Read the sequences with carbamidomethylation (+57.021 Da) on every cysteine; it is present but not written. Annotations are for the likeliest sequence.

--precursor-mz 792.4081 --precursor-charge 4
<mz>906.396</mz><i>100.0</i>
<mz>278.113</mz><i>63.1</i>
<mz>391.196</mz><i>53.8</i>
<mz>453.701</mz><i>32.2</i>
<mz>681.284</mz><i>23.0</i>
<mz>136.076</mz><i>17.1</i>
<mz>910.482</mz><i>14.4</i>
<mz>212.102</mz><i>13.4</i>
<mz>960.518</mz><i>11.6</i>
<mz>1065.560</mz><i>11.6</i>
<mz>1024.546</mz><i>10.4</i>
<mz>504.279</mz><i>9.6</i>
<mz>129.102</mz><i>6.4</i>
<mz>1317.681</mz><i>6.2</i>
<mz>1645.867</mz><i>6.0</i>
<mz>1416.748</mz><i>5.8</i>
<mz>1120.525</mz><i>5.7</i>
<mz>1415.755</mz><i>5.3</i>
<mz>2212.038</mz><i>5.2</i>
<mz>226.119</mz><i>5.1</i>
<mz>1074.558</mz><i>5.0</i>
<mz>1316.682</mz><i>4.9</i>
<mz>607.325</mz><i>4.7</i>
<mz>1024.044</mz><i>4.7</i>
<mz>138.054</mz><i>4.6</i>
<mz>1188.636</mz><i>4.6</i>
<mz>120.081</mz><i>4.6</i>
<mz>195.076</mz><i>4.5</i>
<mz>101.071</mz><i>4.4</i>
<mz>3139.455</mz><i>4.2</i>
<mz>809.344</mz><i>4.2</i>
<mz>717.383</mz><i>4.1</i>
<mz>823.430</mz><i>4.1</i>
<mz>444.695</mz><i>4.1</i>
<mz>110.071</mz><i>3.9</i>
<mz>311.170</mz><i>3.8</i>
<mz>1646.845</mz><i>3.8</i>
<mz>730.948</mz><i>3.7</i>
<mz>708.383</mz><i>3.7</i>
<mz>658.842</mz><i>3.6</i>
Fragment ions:
681.284,y6
809.344,y7
906.396,y8
453.701,y8^2
1120.525,y10
278.113,b2
391.196,b3
504.279,b4
910.482,b15^2
607.325,b15^3
1024.044,b17^2
129.102,y1-H2O
444.695,y8-H2O^2
1065.560,b18-H2O^2
226.119,int(PQ)
101.071,imm Q
120.081,imm F
136.076,imm Y
1024.546,b17^2 isotope
Candidates: {"YNILPEKEKFPFALEVQTLPQTCEGSK": "90%"}
Mods: only the fixed ones
Elemental formula: C144H224N34O44S
Precursor error: -0.7 ppm
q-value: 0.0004
Organism: Equus caballus
Measured neutral mass: 3165.603 Da

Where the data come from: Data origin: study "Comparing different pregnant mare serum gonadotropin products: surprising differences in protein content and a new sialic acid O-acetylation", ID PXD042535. The material is from Equus caballus. The sample: material: pregnant mare serum gonadotropin product; product: company D. Peptides were generated by digestion with trypsin. The mass spectrometer was Q Exactive.